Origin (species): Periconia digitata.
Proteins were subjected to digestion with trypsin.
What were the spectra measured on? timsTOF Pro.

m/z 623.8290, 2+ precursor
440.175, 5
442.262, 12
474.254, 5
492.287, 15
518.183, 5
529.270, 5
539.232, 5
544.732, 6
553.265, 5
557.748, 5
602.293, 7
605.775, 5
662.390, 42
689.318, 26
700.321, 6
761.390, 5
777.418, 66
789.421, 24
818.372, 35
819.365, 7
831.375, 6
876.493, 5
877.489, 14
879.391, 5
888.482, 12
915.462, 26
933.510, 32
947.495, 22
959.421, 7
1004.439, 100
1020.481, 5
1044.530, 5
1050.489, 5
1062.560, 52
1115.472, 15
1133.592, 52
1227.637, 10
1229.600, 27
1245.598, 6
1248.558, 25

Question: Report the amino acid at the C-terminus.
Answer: Residue: arginine (R).

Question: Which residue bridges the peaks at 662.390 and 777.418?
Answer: The residue matching the gap of 115.028 is aspartate (D), residue mass 115.027.

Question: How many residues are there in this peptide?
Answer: Peptide length = 12 residues.

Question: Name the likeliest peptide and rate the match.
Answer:
1. IAEGVDGLFLGR: 90%

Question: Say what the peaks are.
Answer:
492.29,y4
662.39,y6
777.42,y7
876.49,y8
933.51,y9
1044.53,y10-H2O
1062.56,y10
1133.59,y11

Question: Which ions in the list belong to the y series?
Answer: y4, y6, y7, y8, y9, y10 and y11.

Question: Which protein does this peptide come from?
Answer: Triosephosphate isomerase (PDIGIT_LOCUS10325, A0A9W4UJA3), residues 226 to 237.

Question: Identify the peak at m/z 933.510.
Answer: The ion at m/z 933.510 is y9, corresponding to the last 9 residues (GVDGLFLGR), charge 1+.

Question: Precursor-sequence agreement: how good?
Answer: m/z calculated: 623.8431. Resulting error: -22.7 ppm.